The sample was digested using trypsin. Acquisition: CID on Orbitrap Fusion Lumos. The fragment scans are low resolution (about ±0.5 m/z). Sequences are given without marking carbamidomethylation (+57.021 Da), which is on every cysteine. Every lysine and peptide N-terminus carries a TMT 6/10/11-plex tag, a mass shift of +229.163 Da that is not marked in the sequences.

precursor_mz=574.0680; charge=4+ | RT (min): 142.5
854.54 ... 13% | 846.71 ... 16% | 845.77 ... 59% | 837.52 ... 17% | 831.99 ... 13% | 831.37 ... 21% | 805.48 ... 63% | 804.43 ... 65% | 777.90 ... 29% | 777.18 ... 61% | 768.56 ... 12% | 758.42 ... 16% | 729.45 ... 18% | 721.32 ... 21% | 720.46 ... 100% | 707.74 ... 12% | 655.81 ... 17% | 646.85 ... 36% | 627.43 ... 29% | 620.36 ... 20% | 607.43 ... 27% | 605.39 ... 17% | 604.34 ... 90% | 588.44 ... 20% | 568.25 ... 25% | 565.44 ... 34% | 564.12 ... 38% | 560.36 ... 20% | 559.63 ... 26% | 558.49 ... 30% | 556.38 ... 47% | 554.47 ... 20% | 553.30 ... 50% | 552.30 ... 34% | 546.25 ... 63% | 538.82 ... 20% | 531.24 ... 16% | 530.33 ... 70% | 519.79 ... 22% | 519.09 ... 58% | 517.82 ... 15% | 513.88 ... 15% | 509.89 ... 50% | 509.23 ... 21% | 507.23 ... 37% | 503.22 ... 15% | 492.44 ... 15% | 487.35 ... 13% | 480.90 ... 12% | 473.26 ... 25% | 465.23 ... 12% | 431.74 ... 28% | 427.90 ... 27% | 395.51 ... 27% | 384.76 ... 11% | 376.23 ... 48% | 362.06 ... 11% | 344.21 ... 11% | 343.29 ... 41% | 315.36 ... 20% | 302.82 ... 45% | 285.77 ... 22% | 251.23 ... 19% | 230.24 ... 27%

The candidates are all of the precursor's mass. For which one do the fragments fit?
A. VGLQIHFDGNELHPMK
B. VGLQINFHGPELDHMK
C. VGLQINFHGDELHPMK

VGLQINFHGDELHPMK (C). Matched b and y ions stand at 17 for A, 12 for B and 19 for C.

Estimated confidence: near certain, 99%
Assignments:
m/z 302.82: y3++
m/z 376.23: y1
m/z 427.90: y5++ or b6++
m/z 507.23: y2
m/z 556.38: y12+++
m/z 564.12: b13+++
m/z 604.34: y3
m/z 605.39: y3 isotope
m/z 627.43: b4
m/z 646.85: y9++
m/z 655.81: b10++ or y15+++
m/z 720.46: y10++ or b11++
m/z 777.18: b12++ or y11++
m/z 837.52: b6-NH3 or y5-NH3
m/z 845.77: b13++
m/z 854.54: y5 or b6